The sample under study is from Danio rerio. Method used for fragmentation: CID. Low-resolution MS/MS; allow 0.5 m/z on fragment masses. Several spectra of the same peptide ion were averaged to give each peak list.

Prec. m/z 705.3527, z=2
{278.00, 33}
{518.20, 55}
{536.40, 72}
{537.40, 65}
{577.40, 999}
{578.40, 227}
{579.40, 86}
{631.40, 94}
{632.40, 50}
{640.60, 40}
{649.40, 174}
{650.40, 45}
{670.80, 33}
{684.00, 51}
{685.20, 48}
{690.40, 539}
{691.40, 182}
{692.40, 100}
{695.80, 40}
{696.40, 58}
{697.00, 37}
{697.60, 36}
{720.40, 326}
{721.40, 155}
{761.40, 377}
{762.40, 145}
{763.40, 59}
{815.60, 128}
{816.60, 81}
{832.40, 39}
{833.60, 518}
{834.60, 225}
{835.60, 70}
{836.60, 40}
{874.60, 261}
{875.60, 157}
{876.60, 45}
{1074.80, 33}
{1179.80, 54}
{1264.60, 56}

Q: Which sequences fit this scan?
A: GYDSLLALPSDMK
Probability correct: 0.99

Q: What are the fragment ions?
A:
577.40 y5
690.40 y6
761.40 y7
874.60 y8
1074.80 y10
536.40 b5
649.40 b6
720.40 b7
833.60 b8
518.20 b5-H2O
631.40 b6-H2O
815.60 b8-H2O
696.40 parent-H2O++
578.40 y5 M+1
632.40 b6-H2O M+1
650.40 b6 M+1
691.40 y6 M+1
721.40 b7 M+1
762.40 y7 M+1
816.60 b8-H2O M+1
834.60 b8 M+1
875.60 y8 M+1

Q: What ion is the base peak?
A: m/z 577.40 represents y5, namely the last 5 residues (PSDMK), charge 1+.